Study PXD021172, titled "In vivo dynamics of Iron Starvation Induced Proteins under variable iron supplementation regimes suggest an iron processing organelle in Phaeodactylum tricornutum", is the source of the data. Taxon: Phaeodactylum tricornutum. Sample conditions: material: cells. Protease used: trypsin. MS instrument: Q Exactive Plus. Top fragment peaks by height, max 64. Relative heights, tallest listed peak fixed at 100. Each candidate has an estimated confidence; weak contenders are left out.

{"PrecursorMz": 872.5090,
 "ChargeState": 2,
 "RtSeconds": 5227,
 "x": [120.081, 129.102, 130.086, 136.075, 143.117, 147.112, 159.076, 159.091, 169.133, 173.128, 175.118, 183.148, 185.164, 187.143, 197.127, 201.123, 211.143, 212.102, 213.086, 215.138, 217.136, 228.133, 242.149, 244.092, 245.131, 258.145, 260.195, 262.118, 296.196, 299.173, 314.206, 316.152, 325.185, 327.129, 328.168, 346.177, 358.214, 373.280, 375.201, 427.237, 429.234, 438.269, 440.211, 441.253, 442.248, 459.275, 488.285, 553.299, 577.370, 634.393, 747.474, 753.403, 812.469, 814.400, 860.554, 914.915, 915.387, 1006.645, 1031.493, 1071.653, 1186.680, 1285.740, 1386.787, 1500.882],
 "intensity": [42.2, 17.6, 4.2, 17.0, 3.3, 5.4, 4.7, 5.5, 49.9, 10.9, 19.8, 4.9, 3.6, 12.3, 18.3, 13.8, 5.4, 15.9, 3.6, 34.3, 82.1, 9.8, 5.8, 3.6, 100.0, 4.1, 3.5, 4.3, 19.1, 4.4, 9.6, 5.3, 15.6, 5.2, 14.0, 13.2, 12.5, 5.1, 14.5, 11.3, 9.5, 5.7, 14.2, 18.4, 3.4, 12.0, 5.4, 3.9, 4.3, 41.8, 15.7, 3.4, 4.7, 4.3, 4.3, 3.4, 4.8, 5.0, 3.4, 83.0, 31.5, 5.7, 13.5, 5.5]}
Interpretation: LMITVDPNLIGGFLIK
Estimated confidence: 0.99
Modified residues: none; Elemental formula: C82H138N18O21S; Monoisotopic mass: 1743.0005 Da; Error: +1.7 ppm; Bonds covered: 12 of 15; Neutral mass: 1743.003 Da; Residues the ladder does not order: L1-M2, P7-N8, G12-F13
Peak identities:
245.131 b2
1071.653 y10
217.136 a2
120.081 F immonium
634.393 y6
215.138 int. IT
1186.680 y11
296.196 int. ITV-H2O
441.253 b4-H2O
197.127 int. IT-H2O
129.102 y1-H2O
212.102 int. PN
747.474 y7
325.185 int. PNL
375.201 int. IGGF
440.211 int. DPNL
328.168 int. MIT-H2O
201.123 int. TV
1386.787 y13
346.177 int. MIT
358.214 b3
187.143 int. IT-CO
173.128 int. TV-CO
228.133 int. NL
314.206 int. ITV
429.234 int. ITVD
438.269 int. PNLI
1285.740 y12
147.112 y1
316.152 int. TVD
327.129 int. DPN
373.280 y3
860.554 y8
262.118 int. GGF
577.370 y5
130.086 y1-NH3
213.086 int. DP
260.195 y2